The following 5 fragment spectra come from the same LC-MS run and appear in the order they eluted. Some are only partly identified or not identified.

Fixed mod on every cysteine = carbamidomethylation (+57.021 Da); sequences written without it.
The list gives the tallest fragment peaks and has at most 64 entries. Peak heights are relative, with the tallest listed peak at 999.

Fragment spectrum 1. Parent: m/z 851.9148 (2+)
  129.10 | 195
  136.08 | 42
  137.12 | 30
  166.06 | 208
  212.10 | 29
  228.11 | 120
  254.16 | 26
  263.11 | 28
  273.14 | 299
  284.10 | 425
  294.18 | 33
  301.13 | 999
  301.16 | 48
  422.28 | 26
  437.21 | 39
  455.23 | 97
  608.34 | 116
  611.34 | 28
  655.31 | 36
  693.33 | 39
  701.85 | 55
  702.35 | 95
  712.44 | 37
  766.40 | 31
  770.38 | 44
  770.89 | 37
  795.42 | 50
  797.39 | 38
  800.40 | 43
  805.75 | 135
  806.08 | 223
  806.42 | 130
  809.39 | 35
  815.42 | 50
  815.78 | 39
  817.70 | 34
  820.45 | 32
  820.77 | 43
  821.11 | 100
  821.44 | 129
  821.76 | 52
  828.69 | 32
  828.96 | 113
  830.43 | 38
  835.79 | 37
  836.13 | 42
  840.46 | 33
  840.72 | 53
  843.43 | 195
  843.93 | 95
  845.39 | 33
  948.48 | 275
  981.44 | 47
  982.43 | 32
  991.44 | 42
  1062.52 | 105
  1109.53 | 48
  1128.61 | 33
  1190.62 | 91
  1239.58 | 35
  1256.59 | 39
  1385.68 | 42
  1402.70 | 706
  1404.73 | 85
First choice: YHPDKNPNEGEKFK
Est. probability: 0.99
Could also be: none found
PTMs: none
Molecular formula: C76H111N21O24
Bond coverage: 8 of 13
Species: Homo sapiens
Measured neutral mass: 1701.815 Da
Ions assigned:
ion	m/z
y2	294.18
y3	422.28
y5	608.34
y8	948.48
y9	1062.52
y10	1190.62
y12	1402.70
y12^2+	701.85
y13^2+	770.38
b2	301.13
y1-18	129.10
y12-17	1385.68
y12-17^2+	693.33
a2	273.14
int. NP	212.10
int. PDKN	455.23
imm. Y	136.08

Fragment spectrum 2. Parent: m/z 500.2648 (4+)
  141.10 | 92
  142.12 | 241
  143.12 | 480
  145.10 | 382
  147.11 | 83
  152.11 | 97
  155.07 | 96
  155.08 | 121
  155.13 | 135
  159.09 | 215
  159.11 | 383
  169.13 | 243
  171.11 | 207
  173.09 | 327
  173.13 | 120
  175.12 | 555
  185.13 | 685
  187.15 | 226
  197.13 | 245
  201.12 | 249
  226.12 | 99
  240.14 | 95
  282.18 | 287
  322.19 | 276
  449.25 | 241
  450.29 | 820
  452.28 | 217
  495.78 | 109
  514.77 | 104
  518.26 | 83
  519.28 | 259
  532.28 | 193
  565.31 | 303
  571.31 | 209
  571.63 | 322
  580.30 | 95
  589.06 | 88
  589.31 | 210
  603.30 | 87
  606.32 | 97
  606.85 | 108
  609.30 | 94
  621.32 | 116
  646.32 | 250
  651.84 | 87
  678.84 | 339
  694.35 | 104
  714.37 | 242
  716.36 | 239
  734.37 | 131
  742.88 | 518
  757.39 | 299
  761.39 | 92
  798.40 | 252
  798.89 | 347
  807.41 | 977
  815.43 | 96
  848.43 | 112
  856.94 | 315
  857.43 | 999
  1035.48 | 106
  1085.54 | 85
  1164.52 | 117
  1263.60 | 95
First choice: LTAVEKDRLDYEDKFR
Est. probability: 0.99
Could also be: none found
PTMs: none
Molecular formula: C88H140N24O29
Bond coverage: 12 of 15
Species: Homo sapiens
Measured neutral mass: 1997.030 Da
Ions assigned:
ion	m/z
y1	175.12
y2	322.19
y3	450.29
y4	565.31
y5	694.35
y6	857.43
y8	1085.54
y9^2+	621.32
y10^2+	678.84
y11^2+	742.88
y12^2+	807.41
y13^2+	856.94
y13^3+	571.63
b10^2+	571.31
y11-17^2+	734.37
y12-18^2+	798.40
y12-17^2+	798.89
y13-17^2+	848.43
b2-18	197.13
a2	187.15
int. AV-28	143.12
int. TA-28	145.10
int. TA-18	155.08
int. AV	171.11
int. TA	173.09

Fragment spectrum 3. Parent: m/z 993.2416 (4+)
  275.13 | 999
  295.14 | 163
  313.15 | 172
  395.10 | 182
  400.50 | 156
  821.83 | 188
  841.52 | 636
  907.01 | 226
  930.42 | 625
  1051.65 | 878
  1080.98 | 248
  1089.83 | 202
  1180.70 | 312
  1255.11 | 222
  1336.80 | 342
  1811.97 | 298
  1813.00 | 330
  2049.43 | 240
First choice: HHPSNKEEEGLAN(deam)GSAAEPAMPNTYGVEPLPQEVLKK
Est. probability: 0.40
Could also be: HHPSNKEEEGLANGSAAEPAMPN(deam)TYGVEPLPQEVLKK (0.10); HHPSN(deam)KEEEGLANGSAAEPAMPNTYGVEPLPQEVLKK (0.10)
Measured neutral mass: 3968.937 Da
Ions assigned (best match):
ion	m/z
y7	841.52
y9	1051.65
y10	1180.70
y12	1336.80
b2	275.13
b18^2+	930.42
int. PNT-18	295.14
int. PNT	313.15

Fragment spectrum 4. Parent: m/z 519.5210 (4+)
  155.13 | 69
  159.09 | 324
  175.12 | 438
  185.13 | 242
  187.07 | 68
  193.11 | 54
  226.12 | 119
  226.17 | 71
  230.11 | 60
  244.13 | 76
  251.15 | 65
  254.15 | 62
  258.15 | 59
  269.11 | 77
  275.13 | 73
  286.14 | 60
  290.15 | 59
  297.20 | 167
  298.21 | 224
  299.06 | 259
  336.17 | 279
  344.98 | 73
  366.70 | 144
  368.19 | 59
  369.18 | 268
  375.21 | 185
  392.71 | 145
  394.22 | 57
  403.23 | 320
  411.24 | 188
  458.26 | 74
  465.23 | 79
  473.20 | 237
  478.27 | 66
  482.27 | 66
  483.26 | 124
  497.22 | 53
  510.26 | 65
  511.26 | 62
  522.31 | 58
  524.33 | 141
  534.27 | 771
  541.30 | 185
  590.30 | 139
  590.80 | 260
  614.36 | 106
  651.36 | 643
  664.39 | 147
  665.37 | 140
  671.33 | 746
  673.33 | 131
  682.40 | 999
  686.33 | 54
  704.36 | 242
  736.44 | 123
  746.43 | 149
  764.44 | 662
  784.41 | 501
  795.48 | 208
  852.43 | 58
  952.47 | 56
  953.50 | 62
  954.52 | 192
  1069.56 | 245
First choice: KDKELYTQN(deam)GILHMLDR
Est. probability: 0.95
Could also be: none found
PTMs: deamidation on N9
Molecular formula: C90H147N25O29S
Bond coverage: 11 of 16
Species: Homo sapiens
Measured neutral mass: 2074.055 Da
Ions assigned:
ion	m/z
y1	175.12
y2	290.15
y3	403.23
y4	534.27
y5	671.33
y5^2+	336.17
y6	784.41
y6^2+	392.71
y8	954.52
y9	1069.56
y14^2+	852.43
b2	244.13
b5	614.36
y10-18^2+	590.30
y10-17^2+	590.80
b2-18	226.12
b4-18	483.26
int. N(deam)GI	286.14
int. HMLD	497.22

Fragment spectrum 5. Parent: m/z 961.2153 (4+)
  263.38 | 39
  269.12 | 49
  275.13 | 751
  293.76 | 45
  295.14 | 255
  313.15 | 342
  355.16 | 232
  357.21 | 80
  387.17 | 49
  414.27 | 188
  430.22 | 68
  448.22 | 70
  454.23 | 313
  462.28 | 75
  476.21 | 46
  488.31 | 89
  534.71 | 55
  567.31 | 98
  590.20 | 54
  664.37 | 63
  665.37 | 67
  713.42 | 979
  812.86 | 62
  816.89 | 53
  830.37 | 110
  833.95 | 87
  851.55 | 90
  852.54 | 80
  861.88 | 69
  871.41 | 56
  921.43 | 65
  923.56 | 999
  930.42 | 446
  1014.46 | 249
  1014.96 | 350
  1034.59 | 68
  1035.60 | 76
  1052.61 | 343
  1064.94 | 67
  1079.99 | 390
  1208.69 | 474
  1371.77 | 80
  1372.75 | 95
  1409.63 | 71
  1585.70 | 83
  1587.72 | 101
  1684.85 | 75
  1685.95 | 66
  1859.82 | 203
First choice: HHPSNKEEEGLAN(deam)GSAAEPAMPNTYGVEPLPQEVLK
Est. probability: 0.75
Could also be: HHPSN(deam)KEEEGLANGSAAEPAMPNTYGVEPLPQEVLK (0.15)
Species: Homo sapiens
Measured neutral mass: 3840.832 Da
Ions assigned (best match):
ion	m/z
y4	488.31
y6	713.42
y6^2+	357.21
y8	923.56
y8^2+	462.28
y9	1052.61
y11	1208.69
y12	1371.77
b2	275.13
b18	1859.82
b18^2+	930.42
b20^2+	1014.46
b21^2+	1079.99
y9-18	1034.59
y15-17^2+	833.95
int. PNT-18	295.14
int. PNT	313.15
int. PQE	355.16
int. PQEV	454.23
int. PQEVL	567.31
int. PLPQEV	664.37
b20^2+ isotope	1014.96
y9-18 isotope	1035.60

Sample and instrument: The biological material was derived from Homo sapiens. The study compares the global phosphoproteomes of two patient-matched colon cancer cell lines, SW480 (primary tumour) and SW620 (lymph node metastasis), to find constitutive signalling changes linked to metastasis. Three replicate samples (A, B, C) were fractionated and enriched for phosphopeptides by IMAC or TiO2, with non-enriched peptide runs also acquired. Experimental condition: material: cultured colon cancer cells; method: Q Exactive LC-MS/MS. The protein sample was treated with trypsin for digestion. Fragmentation was carried out by HCD.